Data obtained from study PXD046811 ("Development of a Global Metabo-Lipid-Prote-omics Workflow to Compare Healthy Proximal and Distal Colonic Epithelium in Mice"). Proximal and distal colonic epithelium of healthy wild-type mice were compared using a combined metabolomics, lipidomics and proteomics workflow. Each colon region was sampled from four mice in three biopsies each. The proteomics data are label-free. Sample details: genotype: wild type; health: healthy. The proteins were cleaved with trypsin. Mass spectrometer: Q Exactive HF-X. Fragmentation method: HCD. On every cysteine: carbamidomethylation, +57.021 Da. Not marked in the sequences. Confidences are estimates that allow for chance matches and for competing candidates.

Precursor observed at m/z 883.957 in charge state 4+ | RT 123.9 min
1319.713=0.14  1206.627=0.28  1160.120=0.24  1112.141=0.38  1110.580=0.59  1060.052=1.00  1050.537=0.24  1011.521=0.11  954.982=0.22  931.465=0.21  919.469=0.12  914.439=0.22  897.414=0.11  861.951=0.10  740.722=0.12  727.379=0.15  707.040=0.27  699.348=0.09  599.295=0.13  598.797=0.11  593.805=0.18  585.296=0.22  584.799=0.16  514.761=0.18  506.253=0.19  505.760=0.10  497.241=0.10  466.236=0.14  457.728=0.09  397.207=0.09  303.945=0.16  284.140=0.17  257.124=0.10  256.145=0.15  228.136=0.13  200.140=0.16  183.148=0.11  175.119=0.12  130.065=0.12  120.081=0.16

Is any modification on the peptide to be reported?
No, none.

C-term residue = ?
R (arginine).

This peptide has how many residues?
The peptide has 30 residues.

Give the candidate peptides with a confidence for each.
- QVFKAENNPWVTPIADQFQLGVSHVFEYIR (confidence 99%)

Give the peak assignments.
120.08 -> immonium F | 175.12 -> y1 | 200.14 -> a2 | 228.14 -> b2 | 256.15 -> internal-PW-CO | 284.14 -> internal-PW | 397.21 -> internal-PIAD | 457.73 -> b8-NH3 2+ | 466.24 -> b8 2+ | 505.76 -> b9-H2O 2+ | 506.25 -> b9-NH3 2+ | 514.76 -> b9 2+ | 598.80 -> b10-H2O 2+ | 599.30 -> b10-NH3 2+ | 699.35 -> b12-NH3 2+ | 707.04 -> y18 3+ | 727.38 -> y5 | 740.72 -> y19 3+ | 861.95 -> y14 2+ | 914.44 -> b8-NH3 | 919.47 -> y15 2+ | 931.47 -> b8 | 954.98 -> y16 2+ | 1011.52 -> y17 2+ | 1050.54 -> y8 | 1060.05 -> y18 2+ | 1110.58 -> y19 2+ | 1160.12 -> y20 2+ | 1206.63 -> y10 | 1319.71 -> y11

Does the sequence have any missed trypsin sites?
1 altogether: after K4.

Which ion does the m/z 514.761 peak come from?
Ion: b9 2+. m/z: 514.761. Corresponds to the first 9 residues (QVFKAENNP), charge 2+.

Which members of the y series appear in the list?
y1, y5, y8, y10, y11, y14, y15, y16, y17, y18, y19 and y20.

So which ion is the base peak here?
Identity of m/z 1060.052: y18 2+ - the last 18 residues (PIADQFQLGVSHVFEYIR), charge 2+.